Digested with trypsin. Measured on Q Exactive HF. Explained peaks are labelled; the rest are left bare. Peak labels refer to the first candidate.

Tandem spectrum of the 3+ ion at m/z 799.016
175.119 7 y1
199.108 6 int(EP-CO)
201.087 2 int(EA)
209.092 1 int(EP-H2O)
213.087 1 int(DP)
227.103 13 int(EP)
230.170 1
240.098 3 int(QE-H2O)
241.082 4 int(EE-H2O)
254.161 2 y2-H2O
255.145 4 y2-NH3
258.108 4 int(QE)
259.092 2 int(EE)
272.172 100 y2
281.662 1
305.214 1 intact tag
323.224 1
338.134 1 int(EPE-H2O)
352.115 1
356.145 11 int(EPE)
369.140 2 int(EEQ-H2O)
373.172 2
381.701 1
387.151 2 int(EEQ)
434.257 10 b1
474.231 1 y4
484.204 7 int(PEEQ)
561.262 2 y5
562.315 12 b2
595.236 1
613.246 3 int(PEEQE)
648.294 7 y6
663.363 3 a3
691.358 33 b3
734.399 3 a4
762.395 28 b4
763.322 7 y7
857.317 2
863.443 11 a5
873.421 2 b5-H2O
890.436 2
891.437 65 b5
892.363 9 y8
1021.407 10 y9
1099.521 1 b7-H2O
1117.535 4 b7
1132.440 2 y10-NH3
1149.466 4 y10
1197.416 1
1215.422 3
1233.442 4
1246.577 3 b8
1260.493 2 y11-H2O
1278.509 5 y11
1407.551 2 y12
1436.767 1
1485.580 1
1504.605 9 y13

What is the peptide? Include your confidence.
[TMTpro]-EQEAEPEEQEEDSSSDPR (99%)

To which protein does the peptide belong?
Microfibrillar-associated protein 1A (Mfap1a, D4ACM9), residues 88 to 105 (other genes whose proteins hold it: 1).

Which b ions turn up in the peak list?
b1, b2, b3, b4, b5, b7 and b8.

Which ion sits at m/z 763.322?
The peak at m/z 763.322 belongs to y7, i.e. the last 7 residues (DSSSDPR), charge 1+.

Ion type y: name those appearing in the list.
y1, y2, y4, y5, y6, y7, y8, y9, y10, y11, y12 and y13.